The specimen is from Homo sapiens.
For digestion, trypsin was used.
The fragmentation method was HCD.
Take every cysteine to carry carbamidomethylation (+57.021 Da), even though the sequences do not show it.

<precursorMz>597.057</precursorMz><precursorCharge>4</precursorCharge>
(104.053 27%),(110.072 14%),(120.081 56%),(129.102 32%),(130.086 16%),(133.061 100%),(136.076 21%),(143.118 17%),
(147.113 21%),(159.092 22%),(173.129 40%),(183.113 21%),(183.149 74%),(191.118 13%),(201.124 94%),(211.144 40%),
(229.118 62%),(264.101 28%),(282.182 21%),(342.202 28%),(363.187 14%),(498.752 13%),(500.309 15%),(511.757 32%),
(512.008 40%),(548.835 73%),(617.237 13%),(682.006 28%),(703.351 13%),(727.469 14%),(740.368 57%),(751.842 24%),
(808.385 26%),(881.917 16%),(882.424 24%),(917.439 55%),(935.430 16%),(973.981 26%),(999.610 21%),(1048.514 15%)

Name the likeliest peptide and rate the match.
EVLPLAFLGMHEIADEEKSEK
Confidence: high, 99%

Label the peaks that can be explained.
Imm-M = 104.05 | Imm-H = 110.07 | Imm-F = 120.08 | y(1)-H2O = 129.10 | y(1)-NH3 = 130.09 | y(1) = 147.11 | internal LP-CO = 183.15 | a(2) = 201.12 | internal LP = 211.14 | b(2) = 229.12 | internal PLA = 282.18 | b(3) = 342.20 | y(3) = 363.19 | y(18)++++ = 511.76 | y(18)++++ 13C = 512.01 | y(18)+++ = 682.01 | y(13)++ = 751.84 | y(14)++ = 808.39 | y(15)++ = 881.92 | y(15)++ 13C = 882.42 | y(16)++ = 917.44 | y(8) = 935.43 | y(17)++ = 973.98 | y(9) = 1048.51